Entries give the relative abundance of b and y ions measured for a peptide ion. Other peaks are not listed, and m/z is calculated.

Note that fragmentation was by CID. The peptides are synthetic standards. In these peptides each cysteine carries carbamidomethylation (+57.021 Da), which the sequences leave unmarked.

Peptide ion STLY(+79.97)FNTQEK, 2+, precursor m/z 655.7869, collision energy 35
(276.16, 4) y2+
(302.17, 2) b3+
(404.21, 4) y3+
(505.26, 9) y4+
(545.20, 21) b4+
(561.75, 100) y8++
(612.27, 8) y9++
(619.30, 15) y5+
(692.27, 4) b5+
(766.37, 40) y6+
(806.31, 3) b6+
(907.36, 3) b7+
(1009.40, 46) y7+
(1035.42, 5) b8+
(1122.49, 14) y8+
(1164.46, 3) b9+

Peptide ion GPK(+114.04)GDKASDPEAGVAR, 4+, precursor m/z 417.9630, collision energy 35
(173.12, 1) y3++
(201.63, 3) y4++
(227.62, 3) b4++
(237.15, 22) y5++
(246.16, 14) y2+
(345.22, 10) y3+
(350.19, 2) y7++
(356.51, 6) b10+++
(384.70, 1) b7++
(399.52, 57) b11+++
(402.25, 46) y4+
(407.71, 4) y8++
(423.20, 6) b12+++
(428.22, 1) b8++
(442.21, 12) b13+++
(473.28, 33) y5+
(475.23, 5) b14+++
(485.73, 30) b9++
(486.74, 3) y10++
(498.91, 1) b15+++
(534.26, 22) b10++
(598.78, 100) b11++
(634.30, 10) b12++
(662.81, 7) b13++

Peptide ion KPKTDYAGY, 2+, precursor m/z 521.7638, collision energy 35
(182.08, 36) y1+
(226.15, 22) b2+
(239.10, 62) y2+
(310.14, 9) y3+
(354.25, 7) b3+
(367.20, 2) b6++
(402.72, 16) b7++
(409.19, 3) y7++
(431.23, 39) b8++
(455.30, 5) b4+
(457.72, 8) y8++
(473.20, 13) y4+
(570.32, 19) b5+
(588.23, 2) y5+
(689.28, 5) y6+
(733.39, 32) b6+
(804.43, 100) b7+
(817.37, 25) y7+
(861.45, 43) b8+
(914.43, 70) y8+

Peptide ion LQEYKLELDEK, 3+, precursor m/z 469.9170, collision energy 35
(147.11, 1) y1+
(242.15, 24) b2+
(276.16, 30) y2+
(371.19, 7) b3+
(373.70, 4) y6++
(391.18, 3) y3+
(437.75, 2) y7++
(452.74, 5) b7++
(504.27, 6) y4+
(509.28, 1) b8++
(519.28, 11) y8++
(534.26, 3) b4+
(566.80, 44) b9++
(583.80, 100) y9++
(631.32, 2) b10++
(633.31, 4) y5+
(647.83, 17) y10++
(662.35, 1) b5+
(746.39, 2) y6+
(775.43, 1) b6+
(874.49, 2) y7+
(904.48, 1) b7+

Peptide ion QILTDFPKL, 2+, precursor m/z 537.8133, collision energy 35
(242.15, 18) b2+
(260.20, 18) y2+
(357.25, 82) y3+
(417.24, 45) y7++
(472.27, 9) b8++
(504.32, 100) y4+
(571.31, 9) b5+
(619.34, 73) y5+
(720.39, 91) y6+
(833.48, 64) y7+

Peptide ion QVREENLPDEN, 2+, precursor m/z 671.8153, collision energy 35
(262.10, 6) y2+
(474.18, 43) y4+
(483.75, 7) b8++
(541.27, 17) b9++
(558.25, 9) y9++
(587.27, 15) y5+
(605.79, 100) b10++
(607.79, 17) y10++
(642.32, 20) b5+
(701.31, 4) y6+
(756.36, 4) b6+
(869.45, 46) b7+
(1081.53, 13) b9+
(1210.57, 4) b10+

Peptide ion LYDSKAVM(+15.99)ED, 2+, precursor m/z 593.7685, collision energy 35
(263.09, 6) y2+
(277.15, 19) b2+
(392.18, 13) b3+
(398.18, 3) y7++
(410.12, 30) y3+
(455.69, 1) y8++
(462.73, 2) b8++
(479.21, 7) b4+
(509.19, 6) y4+
(527.25, 25) b9++
(537.23, 9) y9++
(580.23, 14) y5+
(607.31, 9) b5+
(678.35, 6) b6+
(708.32, 5) y6+
(777.41, 50) b7+
(795.36, 22) y7+
(910.38, 100) y8+
(924.45, 29) b8+
(1073.45, 6) y9+

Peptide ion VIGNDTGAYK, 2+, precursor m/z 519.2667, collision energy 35
(213.16, 17) b2+
(270.18, 1) b3+
(310.18, 2) y2+
(384.22, 1) b4+
(438.23, 2) y4+
(469.73, 9) y9++
(499.25, 2) b5+
(539.28, 3) y5+
(654.31, 3) y6+
(768.35, 3) y7+
(825.37, 100) y8+
(938.46, 3) y9+

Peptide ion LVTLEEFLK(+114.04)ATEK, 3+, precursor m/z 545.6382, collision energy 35
(213.16, 10) b2+
(314.21, 2) b3+
(345.69, 3) y5++
(377.20, 3) y3+
(402.23, 3) y6++
(448.24, 5) y4+
(475.77, 5) y7++
(604.81, 5) y9++
(661.35, 7) y10++
(685.38, 1) b6+
(690.38, 7) y5+
(711.88, 100) y11++
(761.41, 7) y12++
(803.46, 1) y6+
(832.45, 1) b7+

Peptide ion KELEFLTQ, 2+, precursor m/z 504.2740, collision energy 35
(147.08, 18) y1+
(248.12, 83) y2+
(258.14, 17) b2+
(361.21, 46) y3+
(371.23, 16) b3+
(431.24, 9) b7++
(500.27, 2) b4+
(637.32, 14) y5+
(647.34, 55) b5+
(750.40, 11) y6+
(760.42, 97) b6+
(861.47, 100) b7+

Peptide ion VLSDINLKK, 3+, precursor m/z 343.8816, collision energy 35
(213.16, 13) b2+
(308.21, 8) y5++
(409.24, 100) y7++
(415.22, 2) b4+
(465.78, 18) y8++

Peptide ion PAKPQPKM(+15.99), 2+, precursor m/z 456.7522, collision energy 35
(166.05, 8) y1+
(169.10, 7) b2+
(260.13, 1) y4++
(294.15, 2) y2+
(297.19, 26) b3+
(372.71, 28) y6++
(374.23, 20) b7++
(391.20, 45) y3+
(394.24, 4) b4+
(408.23, 15) y7++
(519.26, 1) y4+
(522.30, 12) b5+
(616.31, 100) y5+
(744.41, 9) y6+
(747.45, 25) b7+
(815.44, 5) y7+